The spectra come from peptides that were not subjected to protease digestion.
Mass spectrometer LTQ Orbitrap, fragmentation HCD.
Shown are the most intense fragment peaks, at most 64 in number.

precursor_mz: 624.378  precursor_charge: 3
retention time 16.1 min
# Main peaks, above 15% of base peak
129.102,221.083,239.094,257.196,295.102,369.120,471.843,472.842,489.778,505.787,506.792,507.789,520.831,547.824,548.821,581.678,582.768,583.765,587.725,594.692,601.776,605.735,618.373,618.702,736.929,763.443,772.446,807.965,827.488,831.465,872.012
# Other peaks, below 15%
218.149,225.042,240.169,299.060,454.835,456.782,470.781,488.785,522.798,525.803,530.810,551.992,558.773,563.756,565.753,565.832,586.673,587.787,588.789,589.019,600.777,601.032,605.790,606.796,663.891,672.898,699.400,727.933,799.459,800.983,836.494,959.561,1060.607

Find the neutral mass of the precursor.
1870.112 Da, obtained as 3 × (m/z − 1.00728).

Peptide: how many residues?
It has 19 residues.

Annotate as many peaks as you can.
218.149 y2 | 831.465 y8 | 959.561 y9 | 1060.607 y10 | 530.810 y10 2+ | 672.898 y13 2+ | 736.929 y15 2+ | 772.446 y16 2+ | 807.965 y17 2+ | 872.012 y18 2+ | 581.678 y18 3+ | 257.196 b2 | 129.102 b2 2+ | 456.782 b10 2+ | 520.831 b11 2+ | 663.891 b14 2+ | 827.488 b17 2+ | 763.443 y16-H2O 2+ | 799.459 y17-NH3 2+ | 240.169 b2-NH3 | 618.373 parent-H2O 3+ | 618.702 parent-NH3 3+

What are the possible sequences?
KKAAGAGKVTKSAQKAQKA (prob. 99%)